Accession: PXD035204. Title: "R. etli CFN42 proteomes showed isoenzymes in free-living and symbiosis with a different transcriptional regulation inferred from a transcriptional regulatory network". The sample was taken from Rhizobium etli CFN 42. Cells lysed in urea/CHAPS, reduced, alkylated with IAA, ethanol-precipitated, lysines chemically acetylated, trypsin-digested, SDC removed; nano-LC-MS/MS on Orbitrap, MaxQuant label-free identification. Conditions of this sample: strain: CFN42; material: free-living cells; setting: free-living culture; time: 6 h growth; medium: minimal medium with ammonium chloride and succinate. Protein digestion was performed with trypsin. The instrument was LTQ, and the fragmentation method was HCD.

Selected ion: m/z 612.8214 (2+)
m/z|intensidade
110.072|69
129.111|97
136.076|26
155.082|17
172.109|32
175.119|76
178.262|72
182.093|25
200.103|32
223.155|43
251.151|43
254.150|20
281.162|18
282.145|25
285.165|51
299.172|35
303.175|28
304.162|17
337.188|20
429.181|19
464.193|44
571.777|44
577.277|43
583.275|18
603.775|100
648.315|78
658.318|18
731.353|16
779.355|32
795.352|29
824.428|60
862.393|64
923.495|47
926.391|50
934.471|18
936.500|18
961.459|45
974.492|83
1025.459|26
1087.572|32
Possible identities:
- HLGQALDDSLR (highly likely, 90%)
Formula: C51H85N17O18 | Matched intensity: 21% | Backbone bonds with an ion: 3 of 10 | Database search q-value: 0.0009 | From protein: Probable oxidoreductase protein (RHE_PE00404, Q2K142) | Taxon: Rhizobium etli | Observed mass: 1223.628 Da
Peak identities:
* 175.12 = y1 +R
* 974.49 = y9
* 1087.57 = y10 +L
* 251.15 = b2 +HL
* 223.16 = a2
* 110.07 = imm(H)
Likely also present: QAVMM[+15.9949]AIC[+57.0215]ER (2+), giving b2 200.10, b3 299.17, y2 304.16, y3 464.19, y4 577.28, y5 648.32, y6 795.35, y7 926.39, y8 1025.46